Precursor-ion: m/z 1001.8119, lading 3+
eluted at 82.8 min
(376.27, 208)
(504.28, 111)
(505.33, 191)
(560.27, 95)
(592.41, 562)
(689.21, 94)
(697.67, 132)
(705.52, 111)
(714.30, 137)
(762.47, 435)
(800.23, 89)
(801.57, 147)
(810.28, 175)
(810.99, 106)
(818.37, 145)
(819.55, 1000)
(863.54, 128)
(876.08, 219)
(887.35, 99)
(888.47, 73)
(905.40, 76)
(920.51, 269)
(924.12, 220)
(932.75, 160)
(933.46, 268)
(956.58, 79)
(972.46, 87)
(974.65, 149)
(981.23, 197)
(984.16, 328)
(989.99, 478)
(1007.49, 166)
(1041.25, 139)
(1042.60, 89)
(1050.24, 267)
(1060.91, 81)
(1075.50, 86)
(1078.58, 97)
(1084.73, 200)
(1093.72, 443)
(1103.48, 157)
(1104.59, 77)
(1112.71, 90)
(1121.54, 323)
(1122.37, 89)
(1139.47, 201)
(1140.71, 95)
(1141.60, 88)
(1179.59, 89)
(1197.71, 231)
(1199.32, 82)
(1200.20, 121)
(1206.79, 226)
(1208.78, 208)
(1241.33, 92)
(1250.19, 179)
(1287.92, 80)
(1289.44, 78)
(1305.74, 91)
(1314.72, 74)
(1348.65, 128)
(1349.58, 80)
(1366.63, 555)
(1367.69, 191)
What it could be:
* ASVNSETESSFNINENTTASGTGLSEK(+229.16): 0.99
Modified residues: a TMT 6/10/11-plex tag on K27
Formula: C120[13C]4H200N33[15N]O52
Mass error: -0.6 ppm
Explained intensity: 73%
Bond coverage: 16 of 26
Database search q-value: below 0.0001
Source protein: mRNA cap guanine-N(7) methyltransferase (RNMT, O43148)
Protein positions: 20-46
Protein's organism: Homo sapiens
Order not fixed by the main ion series: A1-E6, T7-E8, S10-F11, N14-T17
Assignments: y1 at 376.27; y8 2+ at 504.28; y2 at 505.33; a6 at 560.27; y3 at 592.41; y4 at 705.52; y5 at 762.47; b8 at 818.37; y14 2+ at 819.55; y6 at 863.54; y15 2+ at 876.08; b9-H2O at 887.35; b9-H2O isotope at 888.47; b9 at 905.40; y7 at 920.51; y16-H2O 2+ at 924.12; y16 2+ at 933.46; b19-H2O 2+ at 989.99; y8 at 1007.49; b20 2+ at 1042.60; y18 2+ at 1050.24; y9 at 1078.58; y19-H2O 2+ at 1084.73; y19 2+ at 1093.72; b22-H2O 2+ at 1112.71; b22 2+ at 1121.54; b11 at 1139.47; y10 at 1179.59; b24-H2O 2+ at 1197.71; b24 2+ at 1206.79; y21 2+ at 1208.78; b25 2+ at 1250.19; b26-H2O 2+ at 1305.74; b26 2+ at 1314.72; b13-H2O at 1348.65; b13-H2O isotope at 1349.58; b13 at 1366.63; b13 isotope at 1367.69

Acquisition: The biological source of the sample is Homo sapiens. Sample details: strain: SH-SY5Y; material: cell lysate; extract: streptavidin enrichment of probe-labelled proteins. Digestion of the proteins employed trypsin. The spectra come from Orbitrap Fusion Lumos, and fragmentation was by CID. Fragment m/z values are accurate only to about 0.5.